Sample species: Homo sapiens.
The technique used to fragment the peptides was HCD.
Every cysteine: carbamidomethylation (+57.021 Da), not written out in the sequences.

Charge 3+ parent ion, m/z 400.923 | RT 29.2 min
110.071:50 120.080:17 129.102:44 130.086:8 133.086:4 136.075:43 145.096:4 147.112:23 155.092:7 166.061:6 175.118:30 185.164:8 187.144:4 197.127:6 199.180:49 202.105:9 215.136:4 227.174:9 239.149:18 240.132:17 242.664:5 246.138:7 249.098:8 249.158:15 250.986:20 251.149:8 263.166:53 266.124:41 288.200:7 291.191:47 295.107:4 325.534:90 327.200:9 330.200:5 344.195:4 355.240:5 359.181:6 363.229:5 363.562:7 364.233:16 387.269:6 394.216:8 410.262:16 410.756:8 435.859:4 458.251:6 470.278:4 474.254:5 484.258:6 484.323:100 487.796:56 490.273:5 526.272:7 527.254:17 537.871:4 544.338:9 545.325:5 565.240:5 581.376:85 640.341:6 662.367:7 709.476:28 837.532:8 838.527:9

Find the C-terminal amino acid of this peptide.
Arginine [R].

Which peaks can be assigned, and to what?
mz,ion
110.071,imm H
175.118,y1
197.127,internal PV
199.180,a2
227.174,b2
242.664,y4++
251.149,internal LH
266.124,internal HQ
288.200,y2
291.191,y5++
325.534,y8+++
355.240,y6++
363.229,y9+++
364.233,b3
387.269,y3
394.216,internal HQK
410.756,y7-NH3++
484.323,y4
487.796,y8++
544.338,y9++
581.376,y5
709.476,y6
837.532,y7

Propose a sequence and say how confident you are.
LLHQKPPVLR
Assignment confidence: almost certain